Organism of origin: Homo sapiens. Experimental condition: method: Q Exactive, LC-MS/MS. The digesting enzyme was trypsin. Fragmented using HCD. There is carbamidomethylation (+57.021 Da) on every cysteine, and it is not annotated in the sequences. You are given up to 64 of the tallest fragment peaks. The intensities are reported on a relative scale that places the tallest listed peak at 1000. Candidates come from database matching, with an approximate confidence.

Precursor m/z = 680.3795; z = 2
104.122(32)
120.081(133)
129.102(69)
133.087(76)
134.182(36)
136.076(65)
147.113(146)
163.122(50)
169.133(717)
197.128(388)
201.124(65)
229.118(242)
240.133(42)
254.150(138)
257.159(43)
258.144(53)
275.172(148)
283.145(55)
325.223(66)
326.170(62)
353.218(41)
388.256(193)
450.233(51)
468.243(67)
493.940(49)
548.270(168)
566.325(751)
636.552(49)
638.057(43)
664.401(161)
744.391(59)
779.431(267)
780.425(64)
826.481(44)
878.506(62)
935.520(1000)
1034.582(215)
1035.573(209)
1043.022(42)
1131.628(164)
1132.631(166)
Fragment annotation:
935.520: y(8)+
566.325: y(10)++
169.133: internal PV-CO
197.128: internal PV
779.431: y(6)+
229.118: b(2)+
1034.582: y(9)+
388.256: y(3)+
1132.631: y(10)+ isotope
1131.628: y(10)+
664.401: y(5)+
275.172: y(2)+
147.113: y(1)+
254.150: internal PVG
129.102: y(1)-H2O+
468.243: internal PVGVD
201.124: a(2)+
136.076: Y immonium
878.506: y(7)+
326.170: b(3)+
258.144: y(2)-NH3+
257.159: y(2)-H2O+
353.218: internal PVGV
Likeliest peptide: IDPVGVDYILQK
Assignment confidence: high, 99%
Could also be: -
Modified residues: none
Error: -0.1 ppm
Source protein: Bridge-like lipid transfer protein family member 1 (BLTP1, Q2LD37)
Residues: 4943-4954
Observed mass: 1358.744 Da
Order not fixed by the main ion series: I1-D2, Y8-I9